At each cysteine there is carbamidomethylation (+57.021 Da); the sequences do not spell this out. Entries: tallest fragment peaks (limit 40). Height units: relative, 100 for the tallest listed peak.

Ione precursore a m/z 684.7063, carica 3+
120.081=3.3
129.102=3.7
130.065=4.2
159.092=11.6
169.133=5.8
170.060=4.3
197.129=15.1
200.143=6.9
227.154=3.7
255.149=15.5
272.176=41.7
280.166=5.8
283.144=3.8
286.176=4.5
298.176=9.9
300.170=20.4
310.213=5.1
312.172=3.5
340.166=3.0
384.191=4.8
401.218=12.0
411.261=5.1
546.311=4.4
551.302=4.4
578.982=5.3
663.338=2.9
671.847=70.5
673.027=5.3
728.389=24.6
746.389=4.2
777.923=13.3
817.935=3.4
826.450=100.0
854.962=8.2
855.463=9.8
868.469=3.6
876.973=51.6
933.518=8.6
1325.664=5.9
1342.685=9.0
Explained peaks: y5+ (546.311); y7+ (746.389); y12+ (1342.685); y12++ (671.847); y13++ (728.389); y14++ (777.923); y15++ (826.450); y15+++ (551.302); y16++ (876.973); y17++ (933.518); b2+ (300.170); b3+ (401.218); y12-NH3+ (1325.664); y12-NH3++ (663.338); y15-NH3++ (817.935); a2+ (272.176); int PV-CO (169.133); int PV (197.129); int TPV-H2O (280.166); int TPV (298.176); int PVI (310.213); int LTPV (411.261); W immonium (159.092)
Call: WLTPVIPALWEAEAGRSR [90%]
Mods: none
Elemental formula: C95H146N26O25
Error: +0.9 ppm
Bond coverage: 8 of 17
Precursor neutral mass: 2051.097 Da
Residues whose order the peaks leave open: P7-E11, A12-E13, A14-R18

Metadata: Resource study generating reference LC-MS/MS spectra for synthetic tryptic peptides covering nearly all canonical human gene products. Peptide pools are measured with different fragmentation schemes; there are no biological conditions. Conditions of this sample: run type: standard. The fragments were produced by HCD. Origin: chemical peptide synthesis.